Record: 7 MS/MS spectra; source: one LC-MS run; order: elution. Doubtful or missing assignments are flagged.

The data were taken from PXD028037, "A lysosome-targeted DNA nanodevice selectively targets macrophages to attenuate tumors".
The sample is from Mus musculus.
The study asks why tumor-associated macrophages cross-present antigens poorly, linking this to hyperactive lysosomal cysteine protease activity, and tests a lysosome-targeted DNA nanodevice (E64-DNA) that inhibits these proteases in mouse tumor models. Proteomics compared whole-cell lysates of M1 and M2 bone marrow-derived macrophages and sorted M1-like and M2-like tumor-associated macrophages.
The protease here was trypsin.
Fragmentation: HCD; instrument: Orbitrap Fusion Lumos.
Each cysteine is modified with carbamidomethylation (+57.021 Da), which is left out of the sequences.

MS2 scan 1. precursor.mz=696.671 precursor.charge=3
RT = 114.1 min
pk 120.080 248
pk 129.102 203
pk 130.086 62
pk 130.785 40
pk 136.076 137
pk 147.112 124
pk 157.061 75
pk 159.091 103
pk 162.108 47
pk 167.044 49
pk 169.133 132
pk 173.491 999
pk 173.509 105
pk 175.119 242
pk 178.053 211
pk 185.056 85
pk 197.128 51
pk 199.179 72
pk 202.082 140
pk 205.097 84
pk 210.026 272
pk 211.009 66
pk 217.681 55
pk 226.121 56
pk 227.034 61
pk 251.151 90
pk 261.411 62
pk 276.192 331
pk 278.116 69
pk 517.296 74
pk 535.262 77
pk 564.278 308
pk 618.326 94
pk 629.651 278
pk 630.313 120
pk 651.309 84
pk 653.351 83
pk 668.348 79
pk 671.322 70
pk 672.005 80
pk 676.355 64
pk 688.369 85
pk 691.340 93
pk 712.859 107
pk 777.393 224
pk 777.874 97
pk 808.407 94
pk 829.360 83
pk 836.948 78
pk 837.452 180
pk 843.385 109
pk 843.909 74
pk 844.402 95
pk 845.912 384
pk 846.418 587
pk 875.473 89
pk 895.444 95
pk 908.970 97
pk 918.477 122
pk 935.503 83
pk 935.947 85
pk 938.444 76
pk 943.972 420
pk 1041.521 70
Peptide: SNPVHEIQSLDEVTNLDR, carrying a sodium ion in place of a proton (+21.982 Da) at an undetermined site
Confidence in the match: 90%
Fragment matches:
pk 120.080 248 (unknown)
pk 129.102 203 (unknown)
pk 130.086 62 (unknown)
pk 130.785 40 (unknown)
pk 136.076 137 (unknown)
pk 147.112 124 (unknown)
pk 157.061 75 (unknown)
pk 159.091 103 (unknown)
pk 162.108 47 (unknown)
pk 167.044 49 (unknown)
pk 169.133 132 (unknown)
pk 173.491 999 (unknown)
pk 173.509 105 (unknown)
pk 175.119 242 (y(1))
pk 178.053 211 (unknown)
pk 185.056 85 (b(2)-17)
pk 197.128 51 (unknown)
pk 199.179 72 (unknown)
pk 202.082 140 (b(2))
pk 205.097 84 (unknown)
pk 210.026 272 (unknown)
pk 211.009 66 (unknown)
pk 217.681 55 (unknown)
pk 226.121 56 (unknown)
pk 227.034 61 (unknown)
pk 251.151 90 (unknown)
pk 261.411 62 (unknown)
pk 276.192 331 (unknown)
pk 278.116 69 (unknown)
pk 517.296 74 (unknown)
pk 535.262 77 (b(5))
pk 564.278 308 (unknown)
pk 618.326 94 (y(5))
pk 629.651 278 (y(16)^3)
pk 630.313 120 (unknown)
pk 651.309 84 (unknown)
pk 653.351 83 (unknown)
pk 668.348 79 (unknown)
pk 671.322 70 (unknown)
pk 672.005 80 (unknown)
pk 676.355 64 (unknown)
pk 688.369 85 (unknown)
pk 691.340 93 (unknown)
pk 712.859 107 (y(12)^2)
pk 777.393 224 (b(7))
pk 777.874 97 (b(14)-17^2)
pk 808.407 94 (unknown)
pk 829.360 83 (unknown)
pk 836.948 78 (unknown)
pk 837.452 180 (unknown)
pk 843.385 109 (b(15)^2)
pk 843.909 74 (unknown)
pk 844.402 95 (unknown)
pk 845.912 384 (y(14)^2)
pk 846.418 587 (y(7))
pk 875.473 89 (unknown)
pk 895.444 95 (y(15)^2)
pk 908.970 97 (unknown)
pk 918.477 122 (unknown)
pk 935.503 83 (unknown)
pk 935.947 85 (unknown)
pk 938.444 76 (unknown)
pk 943.972 420 (y(16)^2)
pk 1041.521 70 (unknown)

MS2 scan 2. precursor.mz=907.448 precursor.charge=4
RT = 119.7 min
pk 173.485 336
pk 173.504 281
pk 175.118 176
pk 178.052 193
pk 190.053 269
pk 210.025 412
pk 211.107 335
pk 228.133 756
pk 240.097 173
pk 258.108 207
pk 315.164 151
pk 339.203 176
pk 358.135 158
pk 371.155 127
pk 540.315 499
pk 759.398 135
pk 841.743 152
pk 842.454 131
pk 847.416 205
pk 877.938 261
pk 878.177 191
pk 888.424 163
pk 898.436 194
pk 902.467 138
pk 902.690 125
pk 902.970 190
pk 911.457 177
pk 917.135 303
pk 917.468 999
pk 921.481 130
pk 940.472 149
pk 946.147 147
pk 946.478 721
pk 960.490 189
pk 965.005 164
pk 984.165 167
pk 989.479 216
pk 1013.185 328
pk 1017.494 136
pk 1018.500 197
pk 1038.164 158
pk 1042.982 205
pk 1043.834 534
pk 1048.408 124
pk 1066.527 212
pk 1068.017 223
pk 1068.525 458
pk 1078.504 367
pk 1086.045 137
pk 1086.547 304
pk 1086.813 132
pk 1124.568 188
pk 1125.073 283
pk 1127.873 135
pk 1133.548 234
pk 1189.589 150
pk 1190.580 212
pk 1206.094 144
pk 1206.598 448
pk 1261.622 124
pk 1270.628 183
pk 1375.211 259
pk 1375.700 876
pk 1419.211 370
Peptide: VQSNCSLSPIQYLTDDKTSAQVSLTEGHKFDR picked at isotope +2
Confidence in the match: 90%
PTMs: only the fixed ones; Monoisotopic mass: 3623.7526 Da; Matched intensity: 41%
Fragment matches:
pk 173.485 336 (unknown)
pk 173.504 281 (unknown)
pk 175.118 176 (y(1))
pk 178.052 193 (unknown)
pk 190.053 269 (unknown)
pk 210.025 412 (unknown)
pk 211.107 335 (b(2)-17)
pk 228.133 756 (b(2))
pk 240.097 173 (unknown)
pk 258.108 207 (unknown)
pk 315.164 151 (b(3))
pk 339.203 176 (internal-PIQ)
pk 358.135 158 (unknown)
pk 371.155 127 (unknown)
pk 540.315 499 (unknown)
pk 759.398 135 (y(6))
pk 841.743 152 (unknown)
pk 842.454 131 (unknown)
pk 847.416 205 (unknown)
pk 877.938 261 (unknown)
pk 878.177 191 (unknown)
pk 888.424 163 (y(7))
pk 898.436 194 (unknown)
pk 902.467 138 (y(16)^2)
pk 902.690 125 (precursor-17^4)
pk 902.970 190 (y(16)^2 13C)
pk 911.457 177 (unknown)
pk 917.135 303 (y(24)^3)
pk 917.468 999 (y(24)^3 13C)
pk 921.481 130 (unknown)
pk 940.472 149 (unknown)
pk 946.147 147 (y(25)^3)
pk 946.478 721 (y(25)^3 13C)
pk 960.490 189 (unknown)
pk 965.005 164 (unknown)
pk 984.165 167 (unknown)
pk 989.479 216 (y(8))
pk 1013.185 328 (unknown)
pk 1017.494 136 (y(18)^2)
pk 1018.500 197 (unknown)
pk 1038.164 158 (unknown)
pk 1042.982 205 (unknown)
pk 1043.834 534 (unknown)
pk 1048.408 124 (unknown)
pk 1066.527 212 (unknown)
pk 1068.017 223 (y(19)^2)
pk 1068.525 458 (b(10)-18)
pk 1078.504 367 (unknown)
pk 1086.045 137 (unknown)
pk 1086.547 304 (unknown)
pk 1086.813 132 (unknown)
pk 1124.568 188 (y(20)^2)
pk 1125.073 283 (y(20)^2 13C)
pk 1127.873 135 (unknown)
pk 1133.548 234 (unknown)
pk 1189.589 150 (y(10))
pk 1190.580 212 (unknown)
pk 1206.094 144 (y(21)^2)
pk 1206.598 448 (y(21)^2 13C)
pk 1261.622 124 (y(22)-17^2)
pk 1270.628 183 (unknown)
pk 1375.211 259 (unknown)
pk 1375.700 876 (unknown)
pk 1419.211 370 (unknown)

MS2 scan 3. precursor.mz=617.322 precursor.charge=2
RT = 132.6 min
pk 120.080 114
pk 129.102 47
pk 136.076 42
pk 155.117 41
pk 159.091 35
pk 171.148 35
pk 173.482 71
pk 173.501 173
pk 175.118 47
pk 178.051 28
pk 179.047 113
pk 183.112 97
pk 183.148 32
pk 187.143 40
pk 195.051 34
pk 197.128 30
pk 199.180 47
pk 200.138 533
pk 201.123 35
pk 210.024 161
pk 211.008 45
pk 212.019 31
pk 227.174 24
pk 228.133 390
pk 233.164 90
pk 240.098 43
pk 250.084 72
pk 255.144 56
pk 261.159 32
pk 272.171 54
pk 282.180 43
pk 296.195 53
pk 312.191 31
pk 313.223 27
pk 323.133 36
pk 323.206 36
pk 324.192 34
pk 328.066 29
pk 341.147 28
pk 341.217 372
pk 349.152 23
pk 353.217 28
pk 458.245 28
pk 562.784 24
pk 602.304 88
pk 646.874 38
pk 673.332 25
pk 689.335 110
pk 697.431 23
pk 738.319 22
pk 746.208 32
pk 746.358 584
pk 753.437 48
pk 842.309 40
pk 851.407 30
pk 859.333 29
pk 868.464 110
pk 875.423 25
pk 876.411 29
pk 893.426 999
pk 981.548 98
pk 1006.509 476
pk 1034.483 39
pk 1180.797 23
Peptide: NLLFGSGSWPR
Confidence in the match: 99%
PTMs: none; Monoisotopic mass: 1232.6302 Da; Matched intensity: 68%
Fragment matches:
pk 120.080 114 (imm(F))
pk 129.102 47 (unknown)
pk 136.076 42 (unknown)
pk 155.117 41 (unknown)
pk 159.091 35 (imm(W))
pk 171.148 35 (unknown)
pk 173.482 71 (unknown)
pk 173.501 173 (unknown)
pk 175.118 47 (y(1))
pk 178.051 28 (unknown)
pk 179.047 113 (unknown)
pk 183.112 97 (unknown)
pk 183.148 32 (unknown)
pk 187.143 40 (unknown)
pk 195.051 34 (unknown)
pk 197.128 30 (unknown)
pk 199.180 47 (internal-LL-28)
pk 200.138 533 (a(2))
pk 201.123 35 (unknown)
pk 210.024 161 (unknown)
pk 211.008 45 (unknown)
pk 212.019 31 (unknown)
pk 227.174 24 (internal-LL)
pk 228.133 390 (b(2))
pk 233.164 90 (internal-LF-28)
pk 240.098 43 (unknown)
pk 250.084 72 (unknown)
pk 255.144 56 (y(2)-17)
pk 261.159 32 (internal-LF)
pk 272.171 54 (y(2))
pk 282.180 43 (unknown)
pk 296.195 53 (unknown)
pk 312.191 31 (unknown)
pk 313.223 27 (a(3))
pk 323.133 36 (unknown)
pk 323.206 36 (b(3)-18)
pk 324.192 34 (b(3)-17)
pk 328.066 29 (unknown)
pk 341.147 28 (unknown)
pk 341.217 372 (b(3))
pk 349.152 23 (internal-FGSG)
pk 353.217 28 (unknown)
pk 458.245 28 (y(3))
pk 562.784 24 (unknown)
pk 602.304 88 (y(5))
pk 646.874 38 (unknown)
pk 673.332 25 (unknown)
pk 689.335 110 (y(6))
pk 697.431 23 (unknown)
pk 738.319 22 (unknown)
pk 746.208 32 (unknown)
pk 746.358 584 (y(7))
pk 753.437 48 (unknown)
pk 842.309 40 (unknown)
pk 851.407 30 (unknown)
pk 859.333 29 (unknown)
pk 868.464 110 (unknown)
pk 875.423 25 (y(8)-18)
pk 876.411 29 (unknown)
pk 893.426 999 (y(8))
pk 981.548 98 (unknown)
pk 1006.509 476 (y(9))
pk 1034.483 39 (unknown)
pk 1180.797 23 (unknown)

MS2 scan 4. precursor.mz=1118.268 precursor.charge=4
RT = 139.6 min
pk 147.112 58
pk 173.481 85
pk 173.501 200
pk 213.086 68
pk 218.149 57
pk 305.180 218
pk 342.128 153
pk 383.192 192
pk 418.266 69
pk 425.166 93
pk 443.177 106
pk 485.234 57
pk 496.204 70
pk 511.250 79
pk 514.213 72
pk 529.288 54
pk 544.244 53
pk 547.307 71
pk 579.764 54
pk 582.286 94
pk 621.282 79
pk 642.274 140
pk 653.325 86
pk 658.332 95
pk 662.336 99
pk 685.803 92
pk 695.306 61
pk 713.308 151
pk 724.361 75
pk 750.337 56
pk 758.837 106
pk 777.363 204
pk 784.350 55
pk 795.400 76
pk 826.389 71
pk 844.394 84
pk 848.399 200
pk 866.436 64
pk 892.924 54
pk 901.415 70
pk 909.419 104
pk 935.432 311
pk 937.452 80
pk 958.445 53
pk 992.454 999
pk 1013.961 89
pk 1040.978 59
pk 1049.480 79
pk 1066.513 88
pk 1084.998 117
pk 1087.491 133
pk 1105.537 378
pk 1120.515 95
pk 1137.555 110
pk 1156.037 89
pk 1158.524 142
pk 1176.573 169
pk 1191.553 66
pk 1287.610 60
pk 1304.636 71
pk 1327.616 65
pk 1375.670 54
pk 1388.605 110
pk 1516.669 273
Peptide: QESVSSQHGFAQPLDFMRVPFSSSM[Oxidation]QNSFQAQHIDQNDK picked at isotope +1
Confidence in the match: 25%
Also possible: QESVSSQHGFAQPLDFM[Oxidation]RVPFSSSMQNSFQAQHIDQNDK picked at isotope +1 25%
Localization is not certain.
Fragment matches (best match):
pk 147.112 58 (y(1))
pk 173.481 85 (unknown)
pk 173.501 200 (unknown)
pk 213.086 68 (unknown)
pk 218.149 57 (unknown)
pk 305.180 218 (unknown)
pk 342.128 153 (unknown)
pk 383.192 192 (unknown)
pk 418.266 69 (unknown)
pk 425.166 93 (unknown)
pk 443.177 106 (unknown)
pk 485.234 57 (unknown)
pk 496.204 70 (unknown)
pk 511.250 79 (unknown)
pk 514.213 72 (b(5)-17)
pk 529.288 54 (unknown)
pk 544.244 53 (b(10)^2)
pk 547.307 71 (unknown)
pk 579.764 54 (b(11)^2)
pk 582.286 94 (unknown)
pk 621.282 79 (unknown)
pk 642.274 140 (unknown)
pk 653.325 86 (unknown)
pk 658.332 95 (unknown)
pk 662.336 99 (unknown)
pk 685.803 92 (unknown)
pk 695.306 61 (unknown)
pk 713.308 151 (unknown)
pk 724.361 75 (unknown)
pk 750.337 56 (unknown)
pk 758.837 106 (unknown)
pk 777.363 204 (unknown)
pk 784.350 55 (unknown)
pk 795.400 76 (unknown)
pk 826.389 71 (unknown)
pk 844.394 84 (unknown)
pk 848.399 200 (unknown)
pk 866.436 64 (unknown)
pk 892.924 54 (unknown)
pk 901.415 70 (y(15)-18^2)
pk 909.419 104 (unknown)
pk 935.432 311 (unknown)
pk 937.452 80 (unknown)
pk 958.445 53 (unknown)
pk 992.454 999 (unknown)
pk 1013.961 89 (unknown)
pk 1040.978 59 (unknown)
pk 1049.480 79 (unknown)
pk 1066.513 88 (unknown)
pk 1084.998 117 (unknown)
pk 1087.491 133 (b(10))
pk 1105.537 378 (unknown)
pk 1120.515 95 (unknown)
pk 1137.555 110 (unknown)
pk 1156.037 89 (unknown)
pk 1158.524 142 (b(11))
pk 1176.573 169 (unknown)
pk 1191.553 66 (unknown)
pk 1287.610 60 (unknown)
pk 1304.636 71 (unknown)
pk 1327.616 65 (unknown)
pk 1375.670 54 (unknown)
pk 1388.605 110 (unknown)
pk 1516.669 273 (unknown)

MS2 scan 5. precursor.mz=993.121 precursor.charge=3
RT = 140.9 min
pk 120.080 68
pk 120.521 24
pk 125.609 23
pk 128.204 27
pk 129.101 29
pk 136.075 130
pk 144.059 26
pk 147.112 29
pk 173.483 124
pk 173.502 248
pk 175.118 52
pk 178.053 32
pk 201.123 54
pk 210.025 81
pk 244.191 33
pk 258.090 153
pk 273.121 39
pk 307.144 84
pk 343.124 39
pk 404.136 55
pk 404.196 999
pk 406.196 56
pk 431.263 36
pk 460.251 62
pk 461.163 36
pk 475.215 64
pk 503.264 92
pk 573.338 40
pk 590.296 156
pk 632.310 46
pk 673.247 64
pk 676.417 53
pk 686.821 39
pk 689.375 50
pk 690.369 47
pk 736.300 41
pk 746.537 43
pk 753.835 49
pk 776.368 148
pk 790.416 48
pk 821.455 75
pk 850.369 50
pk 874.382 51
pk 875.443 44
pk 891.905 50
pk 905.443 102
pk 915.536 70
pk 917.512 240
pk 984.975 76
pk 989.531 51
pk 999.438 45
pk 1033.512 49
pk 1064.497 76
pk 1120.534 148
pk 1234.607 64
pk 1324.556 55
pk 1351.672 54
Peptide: N[Deamidated]GTSFDIHYGSGSLSGYLSQDTVSVPCK
Confidence in the match: 90%
PTMs: deamidation on N1; Monoisotopic mass: 2976.3447 Da; Matched intensity: 49%
Fragment matches:
pk 120.080 68 (imm(F))
pk 120.521 24 (unknown)
pk 125.609 23 (unknown)
pk 128.204 27 (unknown)
pk 129.101 29 (y(1)-18)
pk 136.075 130 (imm(Y))
pk 144.059 26 (unknown)
pk 147.112 29 (y(1))
pk 173.483 124 (unknown)
pk 173.502 248 (unknown)
pk 175.118 52 (unknown)
pk 178.053 32 (unknown)
pk 201.123 54 (internal-SL)
pk 210.025 81 (unknown)
pk 244.191 33 (unknown)
pk 258.090 153 (internal-PC)
pk 273.121 39 (unknown)
pk 307.144 84 (y(2))
pk 343.124 39 (b(4)-18)
pk 404.136 55 (unknown)
pk 404.196 999 (y(3))
pk 406.196 56 (unknown)
pk 431.263 36 (unknown)
pk 460.251 62 (unknown)
pk 461.163 36 (unknown)
pk 475.215 64 (unknown)
pk 503.264 92 (y(4))
pk 573.338 40 (unknown)
pk 590.296 156 (y(5))
pk 632.310 46 (unknown)
pk 673.247 64 (unknown)
pk 676.417 53 (unknown)
pk 686.821 39 (unknown)
pk 689.375 50 (y(6))
pk 690.369 47 (unknown)
pk 736.300 41 (b(7))
pk 746.537 43 (unknown)
pk 753.835 49 (b(15)-18^2)
pk 776.368 148 (unknown)
pk 790.416 48 (y(7))
pk 821.455 75 (unknown)
pk 850.369 50 (unknown)
pk 874.382 51 (unknown)
pk 875.443 44 (unknown)
pk 891.905 50 (unknown)
pk 905.443 102 (y(8))
pk 915.536 70 (unknown)
pk 917.512 240 (unknown)
pk 984.975 76 (unknown)
pk 989.531 51 (unknown)
pk 999.438 45 (unknown)
pk 1033.512 49 (y(9))
pk 1064.497 76 (unknown)
pk 1120.534 148 (y(10))
pk 1234.607 64 (unknown)
pk 1324.556 55 (b(13))
pk 1351.672 54 (unknown)

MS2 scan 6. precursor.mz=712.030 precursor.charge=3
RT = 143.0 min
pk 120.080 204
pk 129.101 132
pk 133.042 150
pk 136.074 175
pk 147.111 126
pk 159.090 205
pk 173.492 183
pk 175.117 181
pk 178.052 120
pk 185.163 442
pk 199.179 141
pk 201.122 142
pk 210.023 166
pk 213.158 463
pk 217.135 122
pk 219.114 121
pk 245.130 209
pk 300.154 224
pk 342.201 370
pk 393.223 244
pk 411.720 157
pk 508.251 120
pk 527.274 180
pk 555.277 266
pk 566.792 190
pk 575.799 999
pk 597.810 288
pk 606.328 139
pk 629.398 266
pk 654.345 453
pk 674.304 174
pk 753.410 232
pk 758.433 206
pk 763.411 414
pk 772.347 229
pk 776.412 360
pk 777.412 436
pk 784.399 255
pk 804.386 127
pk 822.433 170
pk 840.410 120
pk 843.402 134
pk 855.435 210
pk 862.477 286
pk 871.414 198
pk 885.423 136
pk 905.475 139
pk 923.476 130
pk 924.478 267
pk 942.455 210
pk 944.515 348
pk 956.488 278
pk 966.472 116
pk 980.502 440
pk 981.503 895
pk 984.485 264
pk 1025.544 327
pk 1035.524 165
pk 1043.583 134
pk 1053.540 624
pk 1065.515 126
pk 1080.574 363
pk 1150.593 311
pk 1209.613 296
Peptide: VPAGTEVVCAPPTAYIDFAR
Confidence in the match: 99%
PTMs: only the fixed ones; Monoisotopic mass: 2133.0565 Da; Matched intensity: 34%
Fragment matches:
pk 120.080 204 (imm(F))
pk 129.101 132 (unknown)
pk 133.042 150 (imm(C(cam)))
pk 136.074 175 (imm(Y))
pk 147.111 126 (unknown)
pk 159.090 205 (unknown)
pk 173.492 183 (unknown)
pk 175.117 181 (y(1))
pk 178.052 120 (unknown)
pk 185.163 442 (unknown)
pk 199.179 141 (unknown)
pk 201.122 142 (unknown)
pk 210.023 166 (unknown)
pk 213.158 463 (unknown)
pk 217.135 122 (unknown)
pk 219.114 121 (unknown)
pk 245.130 209 (unknown)
pk 300.154 224 (unknown)
pk 342.201 370 (unknown)
pk 393.223 244 (y(3))
pk 411.720 157 (unknown)
pk 508.251 120 (y(4))
pk 527.274 180 (y(9)^2)
pk 555.277 266 (b(6))
pk 566.792 190 (y(10)-18^2)
pk 575.799 999 (y(10)^2)
pk 597.810 288 (unknown)
pk 606.328 139 (unknown)
pk 629.398 266 (unknown)
pk 654.345 453 (b(7))
pk 674.304 174 (unknown)
pk 753.410 232 (b(8))
pk 758.433 206 (unknown)
pk 763.411 414 (unknown)
pk 772.347 229 (unknown)
pk 776.412 360 (unknown)
pk 777.412 436 (unknown)
pk 784.399 255 (y(6))
pk 804.386 127 (unknown)
pk 822.433 170 (unknown)
pk 840.410 120 (unknown)
pk 843.402 134 (unknown)
pk 855.435 210 (y(7))
pk 862.477 286 (unknown)
pk 871.414 198 (unknown)
pk 885.423 136 (unknown)
pk 905.475 139 (unknown)
pk 923.476 130 (unknown)
pk 924.478 267 (unknown)
pk 942.455 210 (unknown)
pk 944.515 348 (unknown)
pk 956.488 278 (y(8))
pk 966.472 116 (b(10)-18)
pk 980.502 440 (unknown)
pk 981.503 895 (unknown)
pk 984.485 264 (b(10))
pk 1025.544 327 (unknown)
pk 1035.524 165 (y(9)-18)
pk 1043.583 134 (unknown)
pk 1053.540 624 (y(9))
pk 1065.515 126 (unknown)
pk 1080.574 363 (unknown)
pk 1150.593 311 (y(10))
pk 1209.613 296 (unknown)

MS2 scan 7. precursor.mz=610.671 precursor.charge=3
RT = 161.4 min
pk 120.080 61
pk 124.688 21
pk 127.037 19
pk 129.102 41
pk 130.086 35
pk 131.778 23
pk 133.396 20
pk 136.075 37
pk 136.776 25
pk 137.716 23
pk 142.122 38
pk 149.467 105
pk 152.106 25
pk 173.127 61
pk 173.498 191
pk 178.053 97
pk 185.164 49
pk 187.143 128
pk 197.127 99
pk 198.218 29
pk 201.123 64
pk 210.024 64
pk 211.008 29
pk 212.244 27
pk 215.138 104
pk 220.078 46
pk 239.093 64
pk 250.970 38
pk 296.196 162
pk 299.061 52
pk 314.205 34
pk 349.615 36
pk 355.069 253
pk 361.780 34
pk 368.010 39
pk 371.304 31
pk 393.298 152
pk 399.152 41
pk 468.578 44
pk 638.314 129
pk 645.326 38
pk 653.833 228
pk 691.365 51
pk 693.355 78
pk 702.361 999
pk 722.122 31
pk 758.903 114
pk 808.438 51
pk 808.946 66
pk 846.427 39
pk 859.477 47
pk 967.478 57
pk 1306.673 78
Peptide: LTVLPPELGNLDLTGQK + a sodium ion in place of a proton (+21.982 Da) (site open)
Confidence in the match: 40%
Fragment matches:
pk 120.080 61 (unknown)
pk 124.688 21 (unknown)
pk 127.037 19 (unknown)
pk 129.102 41 (y(1)-18)
pk 130.086 35 (y(1)-17)
pk 131.778 23 (unknown)
pk 133.396 20 (unknown)
pk 136.075 37 (unknown)
pk 136.776 25 (unknown)
pk 137.716 23 (unknown)
pk 142.122 38 (unknown)
pk 149.467 105 (unknown)
pk 152.106 25 (unknown)
pk 173.127 61 (internal-TV-28)
pk 173.498 191 (unknown)
pk 178.053 97 (unknown)
pk 185.164 49 (unknown)
pk 187.143 128 (a(2))
pk 197.127 99 (b(2)-18)
pk 198.218 29 (unknown)
pk 201.123 64 (internal-TV)
pk 210.024 64 (unknown)
pk 211.008 29 (unknown)
pk 212.244 27 (unknown)
pk 215.138 104 (b(2))
pk 220.078 46 (unknown)
pk 239.093 64 (unknown)
pk 250.970 38 (unknown)
pk 296.196 162 (b(3)-18)
pk 299.061 52 (unknown)
pk 314.205 34 (b(3))
pk 349.615 36 (unknown)
pk 355.069 253 (unknown)
pk 361.780 34 (unknown)
pk 368.010 39 (unknown)
pk 371.304 31 (unknown)
pk 393.298 152 (unknown)
pk 399.152 41 (unknown)
pk 468.578 44 (unknown)
pk 638.314 129 (unknown)
pk 645.326 38 (y(12)-17^2)
pk 653.833 228 (y(12)^2)
pk 691.365 51 (unknown)
pk 693.355 78 (y(13)-18^2)
pk 702.361 999 (y(13)^2)
pk 722.122 31 (unknown)
pk 758.903 114 (y(14)^2)
pk 808.438 51 (y(15)^2)
pk 808.946 66 (y(15)^2 13C)
pk 846.427 39 (unknown)
pk 859.477 47 (unknown)
pk 967.478 57 (y(9))
pk 1306.673 78 (y(12))